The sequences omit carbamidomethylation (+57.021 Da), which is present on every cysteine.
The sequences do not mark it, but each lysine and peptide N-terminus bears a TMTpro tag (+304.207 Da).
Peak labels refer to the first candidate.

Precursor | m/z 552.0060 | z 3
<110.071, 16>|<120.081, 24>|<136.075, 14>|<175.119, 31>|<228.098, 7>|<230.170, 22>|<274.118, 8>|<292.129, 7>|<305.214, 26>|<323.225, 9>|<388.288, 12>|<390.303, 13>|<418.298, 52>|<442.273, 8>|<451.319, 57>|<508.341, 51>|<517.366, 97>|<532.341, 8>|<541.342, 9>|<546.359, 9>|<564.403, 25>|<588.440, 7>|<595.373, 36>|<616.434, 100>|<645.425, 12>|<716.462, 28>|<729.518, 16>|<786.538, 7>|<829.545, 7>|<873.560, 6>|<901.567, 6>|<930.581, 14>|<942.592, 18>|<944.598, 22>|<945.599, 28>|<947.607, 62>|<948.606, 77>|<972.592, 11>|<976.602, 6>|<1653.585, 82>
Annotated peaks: 451.319 = y1 | 508.341 = y2 | 595.373 = y3 | 418.298 = b1 | 517.366 = b2 | 616.434 = b3 | 729.518 = b4 | 786.538 = b5 | 901.567 = b6 | 390.303 = a1 | 588.440 = a3 | 305.214 = cleaved tag
Leading candidate: IVVLGDGTSGK
P(correct): 99%
Modified residues: only the fixed ones; Explained intensity: 45%; Bonds covered: 9 of 10; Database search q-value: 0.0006; Neutral mass: 1652.996 Da; Residues the ladder does not order: G7-T8

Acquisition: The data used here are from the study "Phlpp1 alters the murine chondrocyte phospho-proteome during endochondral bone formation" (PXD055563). Species of origin: Mus musculus. The digesting enzyme was trypsin. The spectra were recorded on Orbitrap Fusion Lumos.